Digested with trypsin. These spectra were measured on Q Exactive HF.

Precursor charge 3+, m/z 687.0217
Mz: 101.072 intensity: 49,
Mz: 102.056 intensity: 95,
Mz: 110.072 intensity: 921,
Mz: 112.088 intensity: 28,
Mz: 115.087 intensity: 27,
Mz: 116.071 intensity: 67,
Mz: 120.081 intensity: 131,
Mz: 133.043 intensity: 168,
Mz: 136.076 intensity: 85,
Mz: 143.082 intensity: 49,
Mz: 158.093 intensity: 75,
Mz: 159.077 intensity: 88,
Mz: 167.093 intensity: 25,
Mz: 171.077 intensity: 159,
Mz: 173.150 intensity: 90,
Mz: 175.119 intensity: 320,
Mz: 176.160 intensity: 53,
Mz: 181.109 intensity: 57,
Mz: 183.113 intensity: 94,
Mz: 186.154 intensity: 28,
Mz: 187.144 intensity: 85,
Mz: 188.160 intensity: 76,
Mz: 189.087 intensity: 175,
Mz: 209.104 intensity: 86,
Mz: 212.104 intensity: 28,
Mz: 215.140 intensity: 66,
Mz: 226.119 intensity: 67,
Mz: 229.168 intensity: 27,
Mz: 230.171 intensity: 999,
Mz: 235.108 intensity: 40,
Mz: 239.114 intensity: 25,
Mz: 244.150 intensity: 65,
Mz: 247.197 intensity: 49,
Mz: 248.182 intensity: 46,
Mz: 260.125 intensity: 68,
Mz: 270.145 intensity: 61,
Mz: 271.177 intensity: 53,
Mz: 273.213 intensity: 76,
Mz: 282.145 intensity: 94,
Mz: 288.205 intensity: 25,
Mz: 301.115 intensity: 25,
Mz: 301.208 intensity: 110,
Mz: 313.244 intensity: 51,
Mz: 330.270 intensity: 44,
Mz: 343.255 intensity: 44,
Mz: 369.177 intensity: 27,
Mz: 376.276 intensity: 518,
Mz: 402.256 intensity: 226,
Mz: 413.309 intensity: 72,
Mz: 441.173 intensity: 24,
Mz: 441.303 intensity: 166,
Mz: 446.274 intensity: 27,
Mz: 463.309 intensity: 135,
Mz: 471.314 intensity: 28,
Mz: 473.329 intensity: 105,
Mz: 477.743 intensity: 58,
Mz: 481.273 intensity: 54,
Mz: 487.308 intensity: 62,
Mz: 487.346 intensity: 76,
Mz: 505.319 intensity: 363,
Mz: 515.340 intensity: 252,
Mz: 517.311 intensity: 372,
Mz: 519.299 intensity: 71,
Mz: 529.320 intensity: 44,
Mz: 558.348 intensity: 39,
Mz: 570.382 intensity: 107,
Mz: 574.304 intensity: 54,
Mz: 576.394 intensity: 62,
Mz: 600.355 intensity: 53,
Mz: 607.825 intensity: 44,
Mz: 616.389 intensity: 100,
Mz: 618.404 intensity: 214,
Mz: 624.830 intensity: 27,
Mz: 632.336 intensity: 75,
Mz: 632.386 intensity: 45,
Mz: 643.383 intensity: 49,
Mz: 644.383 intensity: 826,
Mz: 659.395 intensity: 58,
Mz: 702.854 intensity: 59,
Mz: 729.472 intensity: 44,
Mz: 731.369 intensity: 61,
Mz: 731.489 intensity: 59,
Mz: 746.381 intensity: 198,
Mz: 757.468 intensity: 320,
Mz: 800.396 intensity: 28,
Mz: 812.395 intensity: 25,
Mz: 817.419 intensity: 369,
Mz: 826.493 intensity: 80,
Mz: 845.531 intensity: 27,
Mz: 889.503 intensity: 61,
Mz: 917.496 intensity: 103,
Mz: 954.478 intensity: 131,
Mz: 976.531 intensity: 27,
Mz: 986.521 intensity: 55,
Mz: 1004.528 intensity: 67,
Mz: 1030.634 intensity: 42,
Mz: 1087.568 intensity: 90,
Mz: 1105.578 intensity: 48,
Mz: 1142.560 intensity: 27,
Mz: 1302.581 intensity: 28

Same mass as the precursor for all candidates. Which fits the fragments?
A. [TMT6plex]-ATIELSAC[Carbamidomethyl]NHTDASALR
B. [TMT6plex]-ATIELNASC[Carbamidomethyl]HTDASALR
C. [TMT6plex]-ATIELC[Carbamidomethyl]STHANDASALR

C - [TMT6plex]-ATIELC[Carbamidomethyl]STHANDASALR. Count of matched b and y ions: 11 for A, 11 for B and 19 for C.

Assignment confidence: 0.99
Ion assignments: 175.12 y1 | 288.21 y2 | 446.27 y4 | 517.31 y5 | 632.34 y6 | 746.38 y7 | 817.42 y8 | 954.48 y9 | 477.74 y9++ | 1142.56 y11 | 1302.58 y12 | 301.21 b1 | 402.26 b2 | 515.34 b3 | 644.38 b4 | 757.47 b5 | 917.50 b6 | 1004.53 b7 | 1105.58 b8 | 158.09 y1-NH3 | 271.18 y2-NH3 | 800.40 y8-NH3 | 986.52 b7-H2O | 1087.57 b8-H2O | 273.21 a1 | 487.35 a3 | 616.39 a4 | 729.47 a5 | 889.50 a6 | 976.53 a7 | 159.08 int. AS | 171.08 int. ST-H2O | 181.11 int. HA-CO | 187.14 int. TI-CO | 189.09 int. ST | 209.10 int. HA | 215.14 int. TI | 239.11 int. TH | 301.12 int. AND | 102.06 imm(E) | 110.07 imm(H) | 112.09 imm(R-NH3) | 133.04 imm(C(cam)) | 230.17 whole tag